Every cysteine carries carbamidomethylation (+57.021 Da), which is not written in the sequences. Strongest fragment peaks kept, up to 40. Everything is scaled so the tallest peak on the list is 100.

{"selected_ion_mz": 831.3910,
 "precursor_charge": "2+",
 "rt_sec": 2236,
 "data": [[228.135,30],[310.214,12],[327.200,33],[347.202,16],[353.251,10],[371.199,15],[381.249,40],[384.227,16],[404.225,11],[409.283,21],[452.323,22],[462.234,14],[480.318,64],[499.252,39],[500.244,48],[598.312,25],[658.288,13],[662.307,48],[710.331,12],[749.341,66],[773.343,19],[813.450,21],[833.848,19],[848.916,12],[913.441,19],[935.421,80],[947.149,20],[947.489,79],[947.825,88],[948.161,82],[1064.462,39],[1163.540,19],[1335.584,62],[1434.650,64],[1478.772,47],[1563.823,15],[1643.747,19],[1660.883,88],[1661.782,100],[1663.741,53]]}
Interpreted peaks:
228.135,b2
327.200,b3
347.202,y3
384.227,b4
462.234,y4
499.252,b5
598.312,b6
662.307,y6
710.331,b7-NH3
749.341,y7
913.441,b8
935.421,y8
1064.462,y9
1163.540,y10
1335.584,y12
1434.650,y13
1661.782,parent
Plausible peptides: {"NLVGDVEWSAEDATR": 0.99}
Chemical formula: C70H108N20O27 | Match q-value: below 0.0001 | Protein: 2-isopropylmalate synthase (leuA, B8H607) | Protein's organism: Caulobacter vibrioides | Neutral mass: 1660.767 Da
Another precursor seems to contribute: APLVVPPDYALRPPAPGEPRPQELQPESAAR (4+, m/z 830.44): b4 381.249, y4 404.225, b5 480.318, y13 1478.772

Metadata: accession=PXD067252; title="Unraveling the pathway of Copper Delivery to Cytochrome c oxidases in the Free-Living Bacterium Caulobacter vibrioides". Taxonomy: Caulobacter vibrioides NA1000. Experimental condition: strain: NA1000; material: whole cells. Protease for the digest: trypsin. Spectrometer: timsTOF Pro.